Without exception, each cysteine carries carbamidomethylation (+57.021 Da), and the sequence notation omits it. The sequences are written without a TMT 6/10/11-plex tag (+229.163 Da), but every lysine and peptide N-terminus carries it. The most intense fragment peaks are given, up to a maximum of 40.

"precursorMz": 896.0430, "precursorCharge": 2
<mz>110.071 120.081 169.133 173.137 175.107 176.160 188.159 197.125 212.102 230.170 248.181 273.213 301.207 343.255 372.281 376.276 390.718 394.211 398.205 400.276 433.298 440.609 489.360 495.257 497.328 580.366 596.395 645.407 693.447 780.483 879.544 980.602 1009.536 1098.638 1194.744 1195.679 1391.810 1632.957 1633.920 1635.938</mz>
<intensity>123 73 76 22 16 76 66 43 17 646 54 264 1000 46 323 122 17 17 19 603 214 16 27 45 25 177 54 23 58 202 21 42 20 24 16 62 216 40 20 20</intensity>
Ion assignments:
m/z 120.08: F immonium
m/z 230.17: cleaved tag
m/z 273.21: a1
m/z 301.21: b1
m/z 372.28: a2
m/z 376.28: y1
m/z 400.28: b2
m/z 433.30: y2
m/z 497.33: b3
m/z 580.37: y3
m/z 596.40: b4
m/z 693.45: y4
m/z 780.48: y5
m/z 879.54: y6
m/z 980.60: y7
m/z 1098.64: b10
m/z 1195.68: y10
m/z 1391.81: y12
Best match: AVPVGGTTVSLFGK
Probability: 99%
Mods: only the fixed ones | Elemental formula: C77[13C]8H141N17[15N]2O22 | From protein: Phosphatidylinositol 3-kinase catalytic subunit type 3 (PIK3C3, Q8NEB9) | Organism: Homo sapiens | Observed mass: 1790.071 Da | Stretches of unproven order: G5-T7

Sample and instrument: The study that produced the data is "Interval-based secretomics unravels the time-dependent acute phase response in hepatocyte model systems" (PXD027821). The sample is from Homo sapiens. Experimental condition: material: secretome (cell culture supernatant). Digested with trypsin. Measured on Q Exactive.